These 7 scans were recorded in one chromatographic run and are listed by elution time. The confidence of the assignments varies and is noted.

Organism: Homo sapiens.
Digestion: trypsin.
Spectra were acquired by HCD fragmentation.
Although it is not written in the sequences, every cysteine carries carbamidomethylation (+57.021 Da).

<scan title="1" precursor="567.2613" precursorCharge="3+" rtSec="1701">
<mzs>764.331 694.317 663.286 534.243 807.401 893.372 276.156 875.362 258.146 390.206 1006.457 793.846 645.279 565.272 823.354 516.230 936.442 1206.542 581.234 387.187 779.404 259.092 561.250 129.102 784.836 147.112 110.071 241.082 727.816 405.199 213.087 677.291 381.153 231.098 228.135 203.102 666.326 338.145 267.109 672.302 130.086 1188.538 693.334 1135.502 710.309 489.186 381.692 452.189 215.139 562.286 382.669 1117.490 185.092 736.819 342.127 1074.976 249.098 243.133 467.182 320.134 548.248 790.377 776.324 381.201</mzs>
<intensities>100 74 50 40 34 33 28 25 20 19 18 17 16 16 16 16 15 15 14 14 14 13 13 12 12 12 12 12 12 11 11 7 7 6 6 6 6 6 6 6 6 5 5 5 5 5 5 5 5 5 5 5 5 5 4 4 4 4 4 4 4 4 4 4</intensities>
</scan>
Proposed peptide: LNQ[Deamidated]HAELETEEEEK (fairly confident)
Source protein: G protein-activated inward rectifier potassium channel 2 (KCNJ6, P48051); Location: 389-402
Fragment ions:
764.331,y6
694.317,b6
663.286,y5
534.243,y4
807.401,b7
893.372,y7
276.156,y2
875.362,y7-H2O
258.146,y2-H2O
1006.457,y8
793.846,y13++
645.279,y5-H2O
565.272,b5
516.230,y4-H2O
936.442,b8
1206.542,y10
387.187,y3-H2O
779.404,a7
259.092,int EE
129.102,y1-H2O
784.836,y13-H2O++
147.112,y1
110.071,imm(H)
241.082,int EE-H2O
727.816,y12-H2O++
405.199,y3
213.087,int ET-H2O
677.291,b6-NH3
381.153,int NQ[Deamidated]H
231.098,int ET
228.135,b2
203.102,y3++
338.145,int Q[Deamidated]HA
267.109,int Q[Deamidated]H
672.302,y11++
130.086,y1-NH3
1188.538,y10-H2O
1135.502,y9
489.186,int ETEE
452.189,int NQ[Deamidated]HA
215.139,int EL-CO
382.669,y6++
1117.490,y9-H2O
736.819,y12++
243.133,int EL
548.248,b5-NH3
790.377,b7-NH3

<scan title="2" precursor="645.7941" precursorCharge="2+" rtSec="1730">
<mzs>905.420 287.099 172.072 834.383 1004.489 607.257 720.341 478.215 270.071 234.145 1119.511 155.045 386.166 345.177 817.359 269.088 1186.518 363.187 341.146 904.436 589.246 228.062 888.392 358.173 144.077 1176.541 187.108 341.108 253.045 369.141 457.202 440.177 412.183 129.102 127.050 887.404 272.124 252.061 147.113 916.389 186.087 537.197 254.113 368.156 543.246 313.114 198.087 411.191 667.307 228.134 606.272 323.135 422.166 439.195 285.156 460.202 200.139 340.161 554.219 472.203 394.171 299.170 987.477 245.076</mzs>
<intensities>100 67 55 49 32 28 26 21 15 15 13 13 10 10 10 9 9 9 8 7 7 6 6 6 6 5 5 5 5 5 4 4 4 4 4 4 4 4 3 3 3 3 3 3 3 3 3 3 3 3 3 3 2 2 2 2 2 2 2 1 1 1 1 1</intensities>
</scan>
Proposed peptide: NGDVANLEN[Deamidated]ESK (confident)
Source protein: G protein-activated inward rectifier potassium channel 2 (KCNJ6, P48051); Location: 411-422
Fragment ions:
905.420,y8
287.099,b3
172.072,b2
834.383,y7
1004.489,y9
607.257,y5
720.341,y6
478.215,y4
270.071,b3-NH3
234.145,y2
1119.511,y10
155.045,b2-NH3
386.166,b4
345.177,y3-H2O
817.359,y7-NH3
269.088,b3-H2O
363.187,y3
589.246,y5-H2O
888.392,y8-NH3
358.173,a4
144.077,a2
1176.541,y11
369.141,b4-NH3
457.202,b5
440.177,b5-NH3
129.102,y1-H2O
887.404,y8-H2O
272.124,int GDV
147.113,y1
186.087,int AN
368.156,b4-H2O
667.307,b7-NH3
228.134,int NL
439.195,b5-H2O
285.156,int VAN
460.202,y4-H2O
200.139,int NL-CO
554.219,b6-NH3
472.203,int NLEN[Deamidated]
299.170,int ANL
245.076,int EN[Deamidated]

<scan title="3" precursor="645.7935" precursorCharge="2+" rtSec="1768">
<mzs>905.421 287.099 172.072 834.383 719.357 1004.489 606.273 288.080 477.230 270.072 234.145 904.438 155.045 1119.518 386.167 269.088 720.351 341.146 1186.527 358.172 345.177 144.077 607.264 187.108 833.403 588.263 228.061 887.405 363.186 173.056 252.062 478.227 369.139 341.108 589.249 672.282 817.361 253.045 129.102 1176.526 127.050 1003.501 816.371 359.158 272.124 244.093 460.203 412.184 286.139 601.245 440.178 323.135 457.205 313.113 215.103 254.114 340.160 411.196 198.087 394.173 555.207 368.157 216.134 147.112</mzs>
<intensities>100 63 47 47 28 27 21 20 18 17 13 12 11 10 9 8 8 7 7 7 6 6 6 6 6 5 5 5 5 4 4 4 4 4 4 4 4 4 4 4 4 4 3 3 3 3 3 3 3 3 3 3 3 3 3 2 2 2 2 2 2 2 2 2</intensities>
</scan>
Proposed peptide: NGDVAN[Deamidated]LENESK (confident)
Source protein: G protein-activated inward rectifier potassium channel 2 (KCNJ6, P48051); Location: 411-422
Fragment ions:
905.421,y8
287.099,b3
172.072,b2
834.383,y7
719.357,y6
1004.489,y9
606.273,y5
477.230,y4
270.072,b3-NH3
234.145,y2
155.045,b2-NH3
1119.518,y10
386.167,b4
269.088,b3-H2O
358.172,a4
345.177,y3-H2O
144.077,a2
187.108,int DV-CO
588.263,y5-H2O
887.405,y8-H2O
363.186,y3
173.056,int GD
369.139,b4-NH3
589.249,y5-NH3
817.361,y7-NH3
129.102,y1-H2O
816.371,y7-H2O
272.124,int GDV
244.093,int EN
460.203,y4-NH3
286.139,int DVA
440.178,b5-NH3
457.205,b5
215.103,int DV
555.207,b6-NH3
368.157,b4-H2O
216.134,y2-H2O
147.112,y1

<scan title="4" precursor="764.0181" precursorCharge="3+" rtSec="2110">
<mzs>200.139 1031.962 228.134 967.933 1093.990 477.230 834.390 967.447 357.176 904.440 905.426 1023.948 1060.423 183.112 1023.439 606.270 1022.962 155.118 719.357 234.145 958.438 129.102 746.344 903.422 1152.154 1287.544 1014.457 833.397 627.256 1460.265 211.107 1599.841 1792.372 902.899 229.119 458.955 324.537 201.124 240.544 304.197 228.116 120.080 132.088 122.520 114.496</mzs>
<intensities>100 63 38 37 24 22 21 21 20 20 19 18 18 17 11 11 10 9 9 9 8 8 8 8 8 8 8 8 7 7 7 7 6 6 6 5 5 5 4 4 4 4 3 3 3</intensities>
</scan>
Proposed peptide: NLEEQTERN[Deamidated]GDVANLENESK (leaning) or NLEEQ[Deamidated]TERNGDVANLENESK (doubtful)
The fragments leave the site open.
Source protein: G protein-activated inward rectifier potassium channel 2 (KCNJ6, P48051); Location: 403-422
Fragment ions for the leading candidate:
200.139,a2
1031.962,y18++
228.134,b2
477.230,y4
967.447,y17++
357.176,b3
904.440,y8
1023.948,y18-NH3++ isotope
1023.439,y18-NH3++
606.270,y5
1022.962,y18-H2O++
719.357,y6
234.145,y2
958.438,y17-H2O++
129.102,y1-H2O
1287.544,b11
833.397,y7
211.107,b2-NH3

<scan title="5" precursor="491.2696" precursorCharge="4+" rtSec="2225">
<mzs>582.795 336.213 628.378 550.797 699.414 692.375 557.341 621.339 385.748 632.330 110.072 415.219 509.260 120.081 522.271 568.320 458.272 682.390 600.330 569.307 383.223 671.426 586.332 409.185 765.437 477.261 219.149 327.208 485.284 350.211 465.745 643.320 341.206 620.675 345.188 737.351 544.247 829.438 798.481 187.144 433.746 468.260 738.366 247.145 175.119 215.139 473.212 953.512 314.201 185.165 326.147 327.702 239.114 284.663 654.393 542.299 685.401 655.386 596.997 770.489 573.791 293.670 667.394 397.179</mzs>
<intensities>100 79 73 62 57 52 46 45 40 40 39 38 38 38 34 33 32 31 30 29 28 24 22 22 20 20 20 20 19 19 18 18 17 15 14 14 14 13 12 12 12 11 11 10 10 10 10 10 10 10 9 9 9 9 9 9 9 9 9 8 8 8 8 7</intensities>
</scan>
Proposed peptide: KRAETLVFSTHAVISM[Oxidation]R (confident)
Source protein: G protein-activated inward rectifier potassium channel 2 (KCNJ6, P48051); Location: 198-214
Fragment ions:
582.795,y10++
628.378,y6-CH4SO
550.797,y10-CH4SO++
699.414,b6
692.375,y6
557.341,y5-CH4SO
621.339,y5
632.330,y11++
110.072,imm(H)
415.219,y7++
509.260,y9++
120.081,imm(F)
522.271,y4
568.320,b5-H2O
458.272,y4-CH4SO
682.390,b6-NH3
600.330,y11-CH4SO++
569.307,b5-NH3
383.223,y7-CH4SO++
586.332,b5
409.185,y3
765.437,y7-CH4SO
477.261,y9-CH4SO++
219.149,int VF-CO
485.284,b4
350.211,b6++
465.745,y8++
341.206,b6-H2O++
345.188,y3-CH4SO
829.438,y7
798.481,b7
187.144,int TL-CO
433.746,y8-CH4SO++
468.260,b4-NH3
247.145,int VF
175.119,y1
215.139,int TL
473.212,int FSTH
953.512,y9-CH4SO
326.147,int STH
239.114,int TH
284.663,b5-H2O++
770.489,a7
573.791,y10-H2O++
293.670,b5++

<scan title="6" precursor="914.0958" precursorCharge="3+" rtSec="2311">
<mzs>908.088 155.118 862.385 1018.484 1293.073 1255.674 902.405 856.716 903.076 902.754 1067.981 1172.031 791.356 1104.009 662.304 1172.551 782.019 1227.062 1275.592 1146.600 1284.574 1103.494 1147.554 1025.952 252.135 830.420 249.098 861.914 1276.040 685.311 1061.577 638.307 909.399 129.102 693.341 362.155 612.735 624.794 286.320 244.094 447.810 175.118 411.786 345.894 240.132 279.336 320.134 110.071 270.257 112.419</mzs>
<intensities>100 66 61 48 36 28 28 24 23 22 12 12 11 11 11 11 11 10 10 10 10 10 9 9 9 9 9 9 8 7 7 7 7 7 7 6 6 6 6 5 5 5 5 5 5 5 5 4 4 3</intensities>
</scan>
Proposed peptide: [Acetyl]-LNQHAELETEEEEKNLEEQTER (fairly confident)
Source protein: G protein-activated inward rectifier potassium channel 2 (KCNJ6, P48051); Location: 389-410
Fragment ions:
908.088,p-H2O+++
862.385,y21+++
1018.484,y8
1293.073,y21++
1067.981,y17++
1172.031,y19++
791.356,y6
662.304,y5
1227.062,y20-H2O++
1275.592,y10
1284.574,y21-NH3++
1103.494,y18++
252.135,b2-H2O
830.420,b7-H2O
638.307,y10++
175.118,y1
110.071,imm(H)

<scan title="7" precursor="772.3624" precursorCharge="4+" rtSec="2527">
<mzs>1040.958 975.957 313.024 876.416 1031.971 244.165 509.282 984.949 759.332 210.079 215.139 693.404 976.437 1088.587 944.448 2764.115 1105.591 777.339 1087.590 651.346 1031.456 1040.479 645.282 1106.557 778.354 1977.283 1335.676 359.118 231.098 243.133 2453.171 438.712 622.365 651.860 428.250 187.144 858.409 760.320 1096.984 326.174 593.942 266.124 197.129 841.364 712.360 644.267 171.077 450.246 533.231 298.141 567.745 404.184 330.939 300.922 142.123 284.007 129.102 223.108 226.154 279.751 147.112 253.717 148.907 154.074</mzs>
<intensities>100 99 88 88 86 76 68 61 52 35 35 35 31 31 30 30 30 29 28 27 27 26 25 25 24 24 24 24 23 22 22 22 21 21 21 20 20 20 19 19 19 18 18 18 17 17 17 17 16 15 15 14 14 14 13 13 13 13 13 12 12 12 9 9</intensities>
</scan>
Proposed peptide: LTESMTNVLEGDSM[Oxidation]DQDVESPVAIHQPK (fairly confident)
Source protein: G protein-activated inward rectifier potassium channel 2 (KCNJ6, P48051); Location: 4-31
Fragment ions:
1040.958,y19-NH3++
876.416,b8
244.165,y2
509.282,y4
984.949,y18++
759.332,b7-H2O
215.139,b2
693.404,y6
976.437,y18-NH3++
1088.587,y10-H2O isotope
1105.591,y10
777.339,b7
1087.590,y10-H2O
651.346,y12-H2O++
359.118,int DQD
231.098,int TE
243.133,int LE
622.365,y5
428.250,int TNVL
187.144,a2
760.320,b7-NH3
326.174,b3-H2O
266.124,int HQ
197.129,b2-H2O
450.246,int AIHQ
129.102,y1-H2O
226.154,y2-H2O
147.112,y1